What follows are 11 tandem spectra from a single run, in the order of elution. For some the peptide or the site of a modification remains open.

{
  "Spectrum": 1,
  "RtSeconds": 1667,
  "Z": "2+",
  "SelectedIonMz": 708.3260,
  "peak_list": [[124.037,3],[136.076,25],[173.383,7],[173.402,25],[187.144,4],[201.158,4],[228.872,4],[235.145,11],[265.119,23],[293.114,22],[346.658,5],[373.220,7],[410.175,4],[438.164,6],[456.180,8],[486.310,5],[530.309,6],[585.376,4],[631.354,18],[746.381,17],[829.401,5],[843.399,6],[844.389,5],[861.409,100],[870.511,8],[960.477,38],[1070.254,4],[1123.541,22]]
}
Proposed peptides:
  EYYVN(deam)DTGGQIR (prob. 99%)
Fragment assignments: y5 530.309, y6 631.354, y7 746.381, y8 861.409, y9 960.477, y10 1123.541, b2 293.114, b3 456.180, y8-H2O 843.399, y8-NH3 844.389, b3-H2O 438.164, a2 265.119, imm(Y) 136.076

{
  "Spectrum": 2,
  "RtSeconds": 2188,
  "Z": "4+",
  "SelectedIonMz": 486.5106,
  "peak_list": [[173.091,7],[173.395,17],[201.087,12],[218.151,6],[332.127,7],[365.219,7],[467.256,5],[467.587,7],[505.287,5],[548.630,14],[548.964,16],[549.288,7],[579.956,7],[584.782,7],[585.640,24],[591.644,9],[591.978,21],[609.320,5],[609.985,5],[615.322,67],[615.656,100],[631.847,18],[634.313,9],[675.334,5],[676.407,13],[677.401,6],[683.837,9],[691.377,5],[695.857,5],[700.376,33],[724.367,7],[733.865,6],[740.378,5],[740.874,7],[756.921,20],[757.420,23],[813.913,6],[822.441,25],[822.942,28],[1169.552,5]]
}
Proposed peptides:
  VAEMLHDRPAFPTLFAK (prob. 99%)
Fragment assignments: y2 218.151, y3 365.219, y6 676.407, y11++ 631.847, y12++ 700.376, y12+++ 467.256, y13++ 756.921, y14++ 822.441, y14+++ 548.630, y15+++ 591.644, y16+++ 615.322, b11++ 634.313, y12-H2O++ 691.377, b13-H2O++ 724.367, internal-AE-CO 173.091, internal-AE 201.087, internal-AEM 332.127, y12+++ isotope 467.587, y14+++ isotope 548.964, y16+++ isotope 615.656, y13++ isotope 757.420, y14++ isotope 822.942

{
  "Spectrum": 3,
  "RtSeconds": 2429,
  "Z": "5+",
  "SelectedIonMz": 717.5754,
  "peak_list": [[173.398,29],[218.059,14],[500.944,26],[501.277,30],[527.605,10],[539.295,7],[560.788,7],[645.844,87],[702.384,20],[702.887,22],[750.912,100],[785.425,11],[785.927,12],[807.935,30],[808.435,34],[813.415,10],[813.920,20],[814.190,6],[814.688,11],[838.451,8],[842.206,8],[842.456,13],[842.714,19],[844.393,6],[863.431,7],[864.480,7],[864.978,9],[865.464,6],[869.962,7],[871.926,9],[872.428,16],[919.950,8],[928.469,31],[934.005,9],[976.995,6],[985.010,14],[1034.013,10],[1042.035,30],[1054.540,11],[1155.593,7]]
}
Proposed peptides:
  GC(cam)LDIERPITKN(deam)EQSLLNPIGINC(cam)IRPFGTR as its M+1 isotope (prob. 90%)
Fragment assignments: y9++ 560.788, y11++ 645.844, y12++ 702.384, y13++ 750.912, y13+++ 500.944, y14++ 807.935, y15++ 864.480, b2 218.059, b9 1054.540, b10 1155.593, b15++ 871.926, b16++ 928.469, b17++ 985.010, b18++ 1042.035, b16-NH3++ 919.950, y13+++ isotope 501.277, y12++ isotope 702.887, y14++ isotope 808.435, y15++ isotope 864.978, b15++ isotope 872.428

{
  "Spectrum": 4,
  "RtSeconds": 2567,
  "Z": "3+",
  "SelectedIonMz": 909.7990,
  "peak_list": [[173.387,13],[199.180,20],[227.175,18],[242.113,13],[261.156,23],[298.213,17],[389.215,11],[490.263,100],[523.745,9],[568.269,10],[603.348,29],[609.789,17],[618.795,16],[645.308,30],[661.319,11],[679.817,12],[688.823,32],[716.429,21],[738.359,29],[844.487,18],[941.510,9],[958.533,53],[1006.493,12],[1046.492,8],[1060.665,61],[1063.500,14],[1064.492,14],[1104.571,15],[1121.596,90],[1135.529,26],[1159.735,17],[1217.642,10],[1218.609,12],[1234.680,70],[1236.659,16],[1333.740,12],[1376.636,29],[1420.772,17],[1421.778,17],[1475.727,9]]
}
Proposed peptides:
  LIAYNDQ(deam)SSAATASVLYNQLITQNK (prob. 45%)
  LIAYN(deam)DQSSAATASVLYNQLITQNK (prob. 45%)
Too few site-determining ions to place the modification firmly.
Fragment assignments under the best match: y2 261.156, y3 389.215, y4 490.263, y5 603.348, y6 716.429, y7 844.487, y8 958.533, y9 1121.596, y10 1234.680, y11 1333.740, y12 1420.772, b2 227.175, b3 298.213, b10 1064.492, b11 1135.529, y8-NH3 941.510, y9-NH3 1104.571, y10-NH3 1217.642, b14-H2O 1376.636, a2 199.180, y12 isotope 1421.778

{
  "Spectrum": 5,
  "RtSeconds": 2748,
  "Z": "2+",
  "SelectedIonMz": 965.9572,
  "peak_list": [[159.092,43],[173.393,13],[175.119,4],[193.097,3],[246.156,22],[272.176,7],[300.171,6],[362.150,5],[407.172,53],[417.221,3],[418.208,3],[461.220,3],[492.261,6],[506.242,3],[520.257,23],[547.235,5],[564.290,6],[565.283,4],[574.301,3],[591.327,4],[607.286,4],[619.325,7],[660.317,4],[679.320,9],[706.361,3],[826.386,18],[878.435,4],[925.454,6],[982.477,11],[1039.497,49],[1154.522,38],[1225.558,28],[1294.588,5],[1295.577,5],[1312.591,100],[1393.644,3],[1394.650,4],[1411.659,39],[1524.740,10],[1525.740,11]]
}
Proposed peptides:
  GYWLVSADGGVFN(deam)FGNAR (prob. 75%)
  GYWLVSADGGVFNFGN(deam)AR (prob. 20%)
Too few site-determining ions to place the modification firmly.
Fragment assignments under the best match: y1 175.119, y2 246.156, y4 417.221, y5 564.290, y6 679.320, y7 826.386, y8 925.454, y9 982.477, y10 1039.497, y11 1154.522, y12 1225.558, y13 1312.591, y14 1411.659, y15 1524.740, b3 407.172, b4 520.257, b5 619.325, b6 706.361, y13-H2O 1294.588, y13-NH3 1295.577, y14-H2O 1393.644, a2 193.097, a4 492.261, a5 591.327, internal-WL-CO 272.176, internal-WL 300.171, imm(W) 159.092, y14-H2O isotope 1394.650, y15 isotope 1525.740

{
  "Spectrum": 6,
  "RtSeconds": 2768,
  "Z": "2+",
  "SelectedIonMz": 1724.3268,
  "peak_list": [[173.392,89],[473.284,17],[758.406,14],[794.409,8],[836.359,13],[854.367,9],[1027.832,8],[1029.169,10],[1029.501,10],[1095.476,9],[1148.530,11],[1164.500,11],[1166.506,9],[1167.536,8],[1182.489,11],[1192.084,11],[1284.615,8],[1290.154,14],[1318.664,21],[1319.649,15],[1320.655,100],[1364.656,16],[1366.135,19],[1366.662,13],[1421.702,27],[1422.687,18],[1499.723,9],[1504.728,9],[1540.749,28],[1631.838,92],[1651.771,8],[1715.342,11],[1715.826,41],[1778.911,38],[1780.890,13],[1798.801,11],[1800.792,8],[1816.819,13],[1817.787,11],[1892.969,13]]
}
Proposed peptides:
  GGTAYFAEGP(ox)GASPNYIFPLTPSTNFSVDNLAR (prob. 40%)
Fragment assignments: y4 473.284, y12 1320.655, y13 1421.702, y15 1631.838, y16 1778.911, y28++ 1499.723, b9 854.367, b12 1095.476, b18 1816.819, b9-H2O 836.359, b13-H2O 1164.500, b18-H2O 1798.801, parent-NH3++ 1715.826

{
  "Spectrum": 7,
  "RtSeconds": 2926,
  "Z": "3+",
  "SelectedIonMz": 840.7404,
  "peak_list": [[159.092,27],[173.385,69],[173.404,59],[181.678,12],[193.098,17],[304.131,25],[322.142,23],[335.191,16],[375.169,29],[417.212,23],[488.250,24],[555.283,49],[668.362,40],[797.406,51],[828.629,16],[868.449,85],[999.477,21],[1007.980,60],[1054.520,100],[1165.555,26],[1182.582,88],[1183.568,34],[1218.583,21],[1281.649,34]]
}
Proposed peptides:
  GYTIAPWATDYVQWAELGYTSK (prob. 90%)
Fragment assignments: y3 335.191, y5 555.283, y6 668.362, y7 797.406, y8 868.449, y9 1054.520, y10 1182.582, y11 1281.649, y17++ 1007.980, b3 322.142, y3-H2O++ 159.092, y10-NH3 1165.555, y17-NH3++ 999.477, b3-H2O 304.131, b4-H2O 417.212, b5-H2O 488.250, a2 193.098

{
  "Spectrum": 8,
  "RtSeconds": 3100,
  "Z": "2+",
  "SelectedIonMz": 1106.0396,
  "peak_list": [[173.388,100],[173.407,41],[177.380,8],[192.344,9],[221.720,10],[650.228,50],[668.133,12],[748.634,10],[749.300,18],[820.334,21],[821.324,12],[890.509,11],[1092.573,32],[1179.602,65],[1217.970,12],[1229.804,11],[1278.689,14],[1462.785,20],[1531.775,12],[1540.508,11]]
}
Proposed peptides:
  C(cam)SAAN(-nh3)YVALVSPLSGTSFIDR (prob. 35%)
Fragment assignments: y10 1092.573, y11 1179.602, y12 1278.689, y14 1462.785, b6 650.228, b7 749.300, b8 820.334

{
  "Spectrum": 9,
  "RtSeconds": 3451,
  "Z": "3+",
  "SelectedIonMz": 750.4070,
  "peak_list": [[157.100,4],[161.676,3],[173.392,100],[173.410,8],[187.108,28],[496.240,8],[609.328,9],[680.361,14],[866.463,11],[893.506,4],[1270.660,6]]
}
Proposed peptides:
  GVQPLLDAVVDYLPSPVDIAPA (prob. 60%)
Fragment assignments: y2 187.108, y9 866.463, b2 157.100, b9 893.506, b12 1270.660, internal-PSPVD 496.240, internal-PSPVDI 609.328

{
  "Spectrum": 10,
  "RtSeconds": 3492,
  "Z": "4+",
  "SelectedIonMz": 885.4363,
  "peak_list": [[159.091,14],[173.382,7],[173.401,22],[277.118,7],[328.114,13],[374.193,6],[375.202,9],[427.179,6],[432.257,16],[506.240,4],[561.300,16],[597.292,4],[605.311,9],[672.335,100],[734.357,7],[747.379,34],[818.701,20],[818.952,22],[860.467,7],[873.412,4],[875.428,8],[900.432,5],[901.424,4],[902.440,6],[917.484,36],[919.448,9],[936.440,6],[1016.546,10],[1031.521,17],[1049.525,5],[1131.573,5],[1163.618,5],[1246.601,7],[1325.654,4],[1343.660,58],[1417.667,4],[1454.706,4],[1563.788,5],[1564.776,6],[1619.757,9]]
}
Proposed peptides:
  LFNMVETTILDGTQWAVFEPN(deam)DVGLWEGVTR (prob. 99%)
Fragment assignments: y4 432.257, y5 561.300, y6 747.379, y6++ 374.193, y7 860.467, y8 917.484, y9 1016.546, y10 1131.573, y11 1246.601, y12 1343.660, y12++ 672.335, y14 1619.757, b3 375.202, b4 506.240, b5 605.311, b6 734.357, b8 936.440, b9 1049.525, b14 1563.788, y12-H2O 1325.654, y13-H2O 1454.706, b9-H2O 1031.521, internal-FE 277.118, internal-PN(deam)D 328.114, internal-PN(deam)DV 427.179, internal-PN(deam)DVGL 597.292, imm(W) 159.091

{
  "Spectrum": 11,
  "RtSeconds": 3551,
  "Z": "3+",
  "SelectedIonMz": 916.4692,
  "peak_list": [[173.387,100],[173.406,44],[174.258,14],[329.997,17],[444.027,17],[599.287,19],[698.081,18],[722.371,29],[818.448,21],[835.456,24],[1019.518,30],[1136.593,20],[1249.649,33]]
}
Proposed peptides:
  ALPDLSESSPSVDSLIDSVLTEMTIK (prob. 60%)
Fragment assignments: y6 722.371, y7 835.456, y10 1136.593, y11 1249.649, y7-NH3 818.448

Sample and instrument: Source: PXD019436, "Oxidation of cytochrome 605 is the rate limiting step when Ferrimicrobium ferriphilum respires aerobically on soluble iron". Sample origin: Ferrimicrobium acidiphilum DSM 19497. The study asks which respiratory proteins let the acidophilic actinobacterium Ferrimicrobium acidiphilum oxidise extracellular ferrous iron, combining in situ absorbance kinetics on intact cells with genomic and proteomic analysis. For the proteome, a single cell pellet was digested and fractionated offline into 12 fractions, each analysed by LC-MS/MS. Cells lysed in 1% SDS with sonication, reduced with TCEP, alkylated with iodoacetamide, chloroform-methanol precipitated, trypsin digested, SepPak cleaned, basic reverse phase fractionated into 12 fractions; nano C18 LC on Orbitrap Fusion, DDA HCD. Sample details: run type: fraction series; strain: DSM 19497; material: cells; fraction: basic reverse phase fraction 03. Digest: trypsin. Which instrument and fragmentation? Orbitrap Fusion and HCD.